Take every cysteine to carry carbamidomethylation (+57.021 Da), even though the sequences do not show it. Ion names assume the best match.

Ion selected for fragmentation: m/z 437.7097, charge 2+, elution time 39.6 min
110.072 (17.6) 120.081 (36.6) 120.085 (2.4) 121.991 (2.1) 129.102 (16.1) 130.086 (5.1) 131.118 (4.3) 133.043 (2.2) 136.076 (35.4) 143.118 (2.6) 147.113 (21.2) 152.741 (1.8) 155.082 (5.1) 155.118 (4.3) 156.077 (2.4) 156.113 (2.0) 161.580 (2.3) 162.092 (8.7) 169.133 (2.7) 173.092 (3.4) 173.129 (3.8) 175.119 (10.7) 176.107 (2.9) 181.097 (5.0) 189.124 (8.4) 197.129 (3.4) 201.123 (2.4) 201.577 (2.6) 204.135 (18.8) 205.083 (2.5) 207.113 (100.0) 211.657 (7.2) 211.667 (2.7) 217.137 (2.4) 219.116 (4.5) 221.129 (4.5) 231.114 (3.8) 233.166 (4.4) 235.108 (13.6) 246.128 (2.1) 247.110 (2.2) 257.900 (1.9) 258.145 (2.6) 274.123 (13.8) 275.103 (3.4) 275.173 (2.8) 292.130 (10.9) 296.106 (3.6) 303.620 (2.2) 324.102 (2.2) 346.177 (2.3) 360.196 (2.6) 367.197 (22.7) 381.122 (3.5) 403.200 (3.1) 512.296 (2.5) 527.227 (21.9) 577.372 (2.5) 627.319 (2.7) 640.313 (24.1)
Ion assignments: {"y1 +K": 147.113, "y2 +G": 204.135, "y3 +Y": 367.197, "y4 +C": 527.227, "y5 +L": 640.313, "b2 +SF": 235.108, "y1-H2O": 129.102, "y1-NH3": 130.086, "a2": 207.113, "internal-LC-CO": 246.128, "internal-LC": 274.123, "internal-CY-CO": 296.106, "internal-CY": 324.102, "internal-CYG": 381.122, "immonium F": 120.081, "immonium C(cam)": 133.043, "immonium Y": 136.076}
Rank 1: SFLCYGK (0.98)
Molecular formula: C40H59N9O11S
Matched intensity: 66%
Source protein: Ectonucleoside triphosphate diphosphohydrolase 1 (ENTPD1, P49961)
Species: Homo sapiens
Observed mass: 873.405 Da
Specificity: one end was not made by the enzyme
Residues the ladder does not order: S1-F2

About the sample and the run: Origin (species): Homo sapiens. The sample: material: brain microvessels; extract: tryptic peptides (FASP). Protease: trypsin. The spectra come from Q Exactive HF, and fragmentation was by HCD.